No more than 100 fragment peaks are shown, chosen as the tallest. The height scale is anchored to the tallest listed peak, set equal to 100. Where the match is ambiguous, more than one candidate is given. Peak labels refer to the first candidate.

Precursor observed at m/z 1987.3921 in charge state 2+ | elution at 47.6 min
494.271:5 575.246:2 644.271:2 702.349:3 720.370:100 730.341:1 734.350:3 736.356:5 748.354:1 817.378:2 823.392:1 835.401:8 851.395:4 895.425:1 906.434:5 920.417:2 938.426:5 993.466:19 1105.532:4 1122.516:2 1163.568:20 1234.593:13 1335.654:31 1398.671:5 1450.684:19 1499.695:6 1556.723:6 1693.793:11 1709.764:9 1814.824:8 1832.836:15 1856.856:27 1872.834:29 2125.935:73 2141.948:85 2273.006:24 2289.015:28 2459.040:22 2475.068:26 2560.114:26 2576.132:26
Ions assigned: y4 (494.271), y6 +PE (720.370), y7 +D (835.401), y8 +A (906.434), y9 +S (993.466), y11 +GL (1163.568), y12 +A (1234.593), y13 +T (1335.654), y14 +D (1450.684), y16 +GW (1693.793), y17 +Y (1856.856), y20 +P[Oxidation]GD (2141.948), y21 +F (2289.015), y23 +GE (2475.068), y24 +T (2576.132), b8 (851.395), b9 +S (938.426), b11 +PS (1122.516), b13 +YL (1398.671), b14 +T (1499.695), b15 +G (1556.723), b17 +EF (1832.836), y6-18 (702.349), y7-18 (817.378), b9-18 (920.417), b17-18 (1814.824)
Suggested sequence: YLGPFSGESPSYLTGEFP[Oxidation]GDYGWDTAGLSADPETFAR
Confidence: 0.65
Could also be: YLGPFSGESPSYLTGEFPGDYGW[Oxidation]DTAGLSADPETFAR, probability 0.05
These differ only in where the modification sits.
Neutral mass: 3972.770 Da

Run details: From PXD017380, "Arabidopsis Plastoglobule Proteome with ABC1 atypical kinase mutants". This sample is of Arabidopsis thaliana origin. Sample conditions: strain: Col-0; time: 2.5 weeks growth; medium: soil, 16 hour photoperiod. The enzyme used for digestion was trypsin. Acquisition instrument: Q Exactive.